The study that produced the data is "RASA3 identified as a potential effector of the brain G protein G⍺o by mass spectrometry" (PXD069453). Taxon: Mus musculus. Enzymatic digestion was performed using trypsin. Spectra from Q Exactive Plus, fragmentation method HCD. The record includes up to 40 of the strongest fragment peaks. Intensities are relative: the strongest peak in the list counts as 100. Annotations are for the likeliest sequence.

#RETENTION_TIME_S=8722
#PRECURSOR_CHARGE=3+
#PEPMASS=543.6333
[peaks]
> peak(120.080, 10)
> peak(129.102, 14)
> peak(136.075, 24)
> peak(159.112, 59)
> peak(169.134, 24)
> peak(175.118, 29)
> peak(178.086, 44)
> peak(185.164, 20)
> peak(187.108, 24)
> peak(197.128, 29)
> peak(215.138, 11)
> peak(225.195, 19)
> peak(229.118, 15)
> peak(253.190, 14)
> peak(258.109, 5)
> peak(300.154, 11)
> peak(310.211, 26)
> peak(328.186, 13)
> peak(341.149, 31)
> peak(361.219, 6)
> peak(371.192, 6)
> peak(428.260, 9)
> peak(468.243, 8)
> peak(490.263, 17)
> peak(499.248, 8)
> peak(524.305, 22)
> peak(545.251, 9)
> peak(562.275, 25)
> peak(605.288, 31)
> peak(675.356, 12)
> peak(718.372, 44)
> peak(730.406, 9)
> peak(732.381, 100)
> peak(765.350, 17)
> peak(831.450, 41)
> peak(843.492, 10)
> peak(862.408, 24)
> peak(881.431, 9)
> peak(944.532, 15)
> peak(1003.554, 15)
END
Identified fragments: a2 at 159.112 | y1 at 175.118 | b2 at 187.108 | DAA internal at 258.109 | LDA internal at 300.154 | VLD internal at 328.186 | LDAA internal at 371.192 | b5-H2O at 468.243 | y4-NH3 at 545.251 | y4 at 562.275 | y5 at 675.356 | y6 at 732.381 | y7 at 831.450 | y8 at 944.532
ID: SVLDAAQIVGLNC(cam)LR (prob. 0.99)
Formula: C69H121N21O22S
Explained intensity: 41%
Order not shown by the fragments: S1-V2, L3-Q7, N12-L14